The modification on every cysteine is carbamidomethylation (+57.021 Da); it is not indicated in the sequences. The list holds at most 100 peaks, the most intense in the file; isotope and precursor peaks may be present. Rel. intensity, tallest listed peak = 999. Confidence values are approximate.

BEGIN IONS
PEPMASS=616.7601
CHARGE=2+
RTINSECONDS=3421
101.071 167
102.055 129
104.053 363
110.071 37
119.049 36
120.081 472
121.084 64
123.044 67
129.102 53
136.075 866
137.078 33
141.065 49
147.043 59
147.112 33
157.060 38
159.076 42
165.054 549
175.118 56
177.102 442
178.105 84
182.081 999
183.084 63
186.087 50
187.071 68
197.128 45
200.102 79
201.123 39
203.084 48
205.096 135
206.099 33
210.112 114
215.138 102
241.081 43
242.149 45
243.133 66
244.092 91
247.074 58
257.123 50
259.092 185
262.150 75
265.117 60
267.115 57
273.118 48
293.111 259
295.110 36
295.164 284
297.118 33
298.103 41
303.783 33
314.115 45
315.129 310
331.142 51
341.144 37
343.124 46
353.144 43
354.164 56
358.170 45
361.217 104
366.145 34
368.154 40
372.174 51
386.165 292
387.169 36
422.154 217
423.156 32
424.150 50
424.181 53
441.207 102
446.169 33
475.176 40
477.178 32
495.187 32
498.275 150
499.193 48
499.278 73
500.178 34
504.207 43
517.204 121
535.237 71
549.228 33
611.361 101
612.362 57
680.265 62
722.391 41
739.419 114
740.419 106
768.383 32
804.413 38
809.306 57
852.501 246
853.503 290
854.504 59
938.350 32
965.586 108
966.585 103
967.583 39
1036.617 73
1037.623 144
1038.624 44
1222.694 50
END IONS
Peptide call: ADQAMYEELY [0.99]
PTMs: none | Chemical formula: C54H77N11O20S | Monoisotopic mass: 1231.5067 Da | Intensity explained: 43% | Backbone bonds with an ion: 8 of 9 | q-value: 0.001 | Source protein: DELTA-actitoxin-Afr1c (A0A515MEN7) | Observed mass: 1231.506 Da | Residues the ladder does not order: A1-D2
Labelled peaks: y1 182.081, Y immonium 136.075, M immonium 104.053, b3 315.129, b4 386.165, y2 295.164, int. YEE 422.154, Q immonium 101.071, E immonium 102.055, b5 517.204, y4-H2O 535.237, b2 187.071, y1 isotope 183.084, b6 680.265, b7 809.306, int. EEL-H2O 354.164, int. EEL 372.174, int. QAM 331.142, int. MYE 424.150, b5-H2O 499.193, a4 358.170, a2 159.076, b3-NH3 298.103, b4-H2O 368.154, b4 isotope 387.169, b5-NH3 500.178, int. AMY 366.145, int. DQAM 446.169, b3-H2O 297.118, Y immonium isotope 137.078, int. AMYE 495.187, int. YEE isotope 423.156, b8 938.350

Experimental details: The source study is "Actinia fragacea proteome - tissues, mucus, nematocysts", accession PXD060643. Source species: Actinia fragacea. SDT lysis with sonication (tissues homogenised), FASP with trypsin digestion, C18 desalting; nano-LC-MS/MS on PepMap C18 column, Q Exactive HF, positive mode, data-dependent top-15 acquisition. The sample: extract: SDT buffer protein extract, trypsin digest. Peptides were generated by digestion with trypsin. Recorded with HCD fragmentation (instrument: Q Exactive HF).